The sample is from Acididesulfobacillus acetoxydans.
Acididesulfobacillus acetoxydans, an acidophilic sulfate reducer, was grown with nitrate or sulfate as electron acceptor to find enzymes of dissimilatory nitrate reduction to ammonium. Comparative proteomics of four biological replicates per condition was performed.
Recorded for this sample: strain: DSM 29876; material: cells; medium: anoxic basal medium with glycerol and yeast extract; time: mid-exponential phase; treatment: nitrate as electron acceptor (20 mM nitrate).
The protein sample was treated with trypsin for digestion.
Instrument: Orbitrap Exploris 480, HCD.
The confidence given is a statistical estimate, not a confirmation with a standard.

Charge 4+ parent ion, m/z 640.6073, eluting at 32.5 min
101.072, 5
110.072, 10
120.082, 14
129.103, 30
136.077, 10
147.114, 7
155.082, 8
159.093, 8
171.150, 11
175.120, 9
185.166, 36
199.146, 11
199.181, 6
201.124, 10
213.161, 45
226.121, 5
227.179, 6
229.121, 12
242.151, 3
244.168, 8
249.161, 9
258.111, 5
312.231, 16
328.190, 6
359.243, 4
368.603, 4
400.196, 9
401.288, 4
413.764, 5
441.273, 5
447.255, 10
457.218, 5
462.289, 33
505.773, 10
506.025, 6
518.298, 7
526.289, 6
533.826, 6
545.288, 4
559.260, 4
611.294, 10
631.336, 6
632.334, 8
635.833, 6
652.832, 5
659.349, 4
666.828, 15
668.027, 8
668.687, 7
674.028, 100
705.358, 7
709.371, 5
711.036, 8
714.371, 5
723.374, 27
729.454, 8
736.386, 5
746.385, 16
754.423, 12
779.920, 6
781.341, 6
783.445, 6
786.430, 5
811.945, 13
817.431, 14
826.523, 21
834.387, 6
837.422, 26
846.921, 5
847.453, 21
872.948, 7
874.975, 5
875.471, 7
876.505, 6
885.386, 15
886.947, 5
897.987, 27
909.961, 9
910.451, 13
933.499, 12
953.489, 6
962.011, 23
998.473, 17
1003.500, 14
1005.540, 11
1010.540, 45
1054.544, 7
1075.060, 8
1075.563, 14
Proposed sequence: VLVVEPGATADEVGRELASQHLIR
Certainty: 99%
Alternatives: none found
Modifications: none; Elemental formula: C111H187N33O36; Monoisotopic mass: 2558.3816 Da
Peak assignments: 101.072 [immonium Q]; 110.072 [immonium H]; 175.120 [y1]; 185.166 [a2]; 213.161 [b2]; 226.121 [internal PGA]; 312.231 [b3]; 328.190 [internal VVE]; 401.288 [y3]; 441.273 [internal LVVE]; 674.028 [y19(3+)]; 754.423 [y13(2+)]; 811.945 [y14(2+)]; 847.453 [y15(2+)]; 897.987 [y16(2+)]; 933.499 [y17(2+)]; 953.489 [y18-NH3(2+)]; 962.011 [y18(2+)]; 1010.540 [y19(2+)]; 1075.060 [y20(2+)]; 1075.563 [y20(2+) iso1]
Another precursor seems to contribute: SASMHELELPPSVLAIAR (3+), giving 359.243 [y3]; 826.523 [y8]; 885.386 [b8]; 998.473 [b9]